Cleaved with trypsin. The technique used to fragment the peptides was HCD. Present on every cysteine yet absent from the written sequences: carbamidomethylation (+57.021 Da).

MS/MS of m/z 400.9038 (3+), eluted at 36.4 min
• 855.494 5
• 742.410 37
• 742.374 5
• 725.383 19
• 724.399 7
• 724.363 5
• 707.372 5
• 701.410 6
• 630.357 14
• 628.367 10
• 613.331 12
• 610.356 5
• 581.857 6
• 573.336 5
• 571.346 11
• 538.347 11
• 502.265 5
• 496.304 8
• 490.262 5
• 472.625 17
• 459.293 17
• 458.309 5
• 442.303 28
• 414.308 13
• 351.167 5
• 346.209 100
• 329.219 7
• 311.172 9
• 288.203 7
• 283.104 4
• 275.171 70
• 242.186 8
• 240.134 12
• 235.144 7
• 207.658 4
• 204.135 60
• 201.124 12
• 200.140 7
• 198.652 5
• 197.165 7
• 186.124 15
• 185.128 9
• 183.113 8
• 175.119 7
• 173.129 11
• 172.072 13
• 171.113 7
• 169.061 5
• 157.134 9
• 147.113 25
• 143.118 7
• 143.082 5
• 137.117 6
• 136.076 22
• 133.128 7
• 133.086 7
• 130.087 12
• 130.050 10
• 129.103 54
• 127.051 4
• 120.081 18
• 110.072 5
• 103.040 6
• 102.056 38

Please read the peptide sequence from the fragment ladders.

The precursor has m/z 400.9038 and charge 3+, which gives a neutral mass of 1199.690 Da.

Starting from water plus a proton (19.018), the y series reads from the C-terminus:
y1 147.113: +128.095 = K
y2 204.135: +57.022 = G
y3 275.171: +71.036 = A
y4 346.209: +71.038 = A
y5 459.293: +113.084 = L/I
y6 573.336: +114.043 = N
y7 630.357: +57.021 = G
From the last y ion up to MH+: 570.34 = residues not identified by this step

b ladder, read from the N-terminal end, beginning with a proton (1.007):
b2 242.186: +241.179 = a gap that fits K + L/I (order open)
b3 329.219: +87.033 = S
b4 442.303: +113.084 = L/I
b5 571.346: +129.043 = E
b6 628.367: +57.021 = G
b7 742.410: +114.043 = N
b8 855.494: +113.084 = L/I

Reading, N- to C-terminus: (241.179 Da)SLEGNLAAGK (unresolved stretches are given as masses). I and L are not distinguished.

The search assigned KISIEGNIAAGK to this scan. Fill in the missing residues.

The gap of 241.179 is KI, calculated 241.179.
The peptide's calculated mass is 1199.687 Da.

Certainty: 99%
Annotated peaks: imm(E) 102.056, y1-H2O 129.103, y1-NH3 130.087, int AA 143.082, y1 147.113, int IA-CO 157.134, int GN 172.072, int IS-CO 173.129, int IS-H2O 183.113, int IA 185.128, y2-H2O 186.124, int IS 201.124, y2 204.135, b2 242.186, y3 275.171, b3 329.219, y4 346.209, a4 414.308, b4 442.303, y5 459.293, b5 571.346, y6 573.336, b6-H2O 610.356, y7-NH3 613.331, b6 628.367, y7 630.357, b7-H2O 724.399, b7-NH3 725.383, y8-NH3 742.374, b7 742.410, b8 855.494